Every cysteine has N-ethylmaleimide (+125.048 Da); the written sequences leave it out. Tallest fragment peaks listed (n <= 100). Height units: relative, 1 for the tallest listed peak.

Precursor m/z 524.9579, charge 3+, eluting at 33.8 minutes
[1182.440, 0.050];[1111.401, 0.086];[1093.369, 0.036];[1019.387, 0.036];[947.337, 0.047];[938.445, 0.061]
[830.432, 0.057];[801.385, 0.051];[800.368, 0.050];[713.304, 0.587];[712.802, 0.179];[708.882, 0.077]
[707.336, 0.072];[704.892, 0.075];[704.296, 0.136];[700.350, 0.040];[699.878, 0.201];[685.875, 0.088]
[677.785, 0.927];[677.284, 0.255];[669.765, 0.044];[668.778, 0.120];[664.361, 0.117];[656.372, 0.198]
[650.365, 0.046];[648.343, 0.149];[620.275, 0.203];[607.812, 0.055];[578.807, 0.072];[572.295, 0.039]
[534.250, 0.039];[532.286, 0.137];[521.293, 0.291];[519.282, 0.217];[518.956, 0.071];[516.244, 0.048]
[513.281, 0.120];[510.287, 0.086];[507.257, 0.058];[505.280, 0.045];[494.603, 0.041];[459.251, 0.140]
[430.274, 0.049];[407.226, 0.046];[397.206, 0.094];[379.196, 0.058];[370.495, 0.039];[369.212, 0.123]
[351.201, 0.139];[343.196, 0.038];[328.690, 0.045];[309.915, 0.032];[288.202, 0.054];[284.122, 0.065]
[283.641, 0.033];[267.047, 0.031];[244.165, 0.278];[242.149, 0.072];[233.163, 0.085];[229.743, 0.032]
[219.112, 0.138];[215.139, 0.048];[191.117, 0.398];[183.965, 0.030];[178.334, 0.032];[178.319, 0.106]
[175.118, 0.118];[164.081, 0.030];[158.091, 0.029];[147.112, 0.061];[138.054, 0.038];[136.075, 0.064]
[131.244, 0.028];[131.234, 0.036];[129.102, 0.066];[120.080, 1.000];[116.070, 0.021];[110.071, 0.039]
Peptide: FIRDQTRPEALAR
Confidence: confident, 99%
Alternatives: nothing close
Modified residues: none; Chemical formula: C68H113N23O20; Mass error: -0.9 ppm; Matched intensity: 35%; Bond coverage: 7 of 12; Measured neutral mass: 1571.852 Da
Matched peaks: 120.080 [imm(F)]; 158.091 [y(1)-NH3]; 175.118 [y(1)]; 233.163 [a(2)]; 328.690 [y(6)²⁺]; 430.274 [y(4)]; 459.251 [b(7)²⁺]; 513.281 [int IRDQ]; 518.956 [parent-H2O³⁺]; 519.282 [parent-NH3³⁺]; 521.293 [y(9)²⁺]; 532.286 [b(4)]; 572.295 [b(9)²⁺]; 578.807 [y(10)²⁺]; 607.812 [b(10)²⁺]; 648.343 [y(11)-NH3²⁺]; 656.372 [y(6)]; 664.361 [b(11)²⁺]; 699.878 [b(12)²⁺]; 704.892 [y(12)-NH3²⁺]

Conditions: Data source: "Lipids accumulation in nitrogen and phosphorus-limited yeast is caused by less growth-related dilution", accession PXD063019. The study's record names Yarrowia lipolytica and Rhodotorula toruloides. Recorded for this sample: strain: IFO0880; material: cells; method: label-free data-dependent acquisition, Orbitrap Fusion Lumos. Proteolysis was carried out with trypsin. Fragmentation was done with HCD.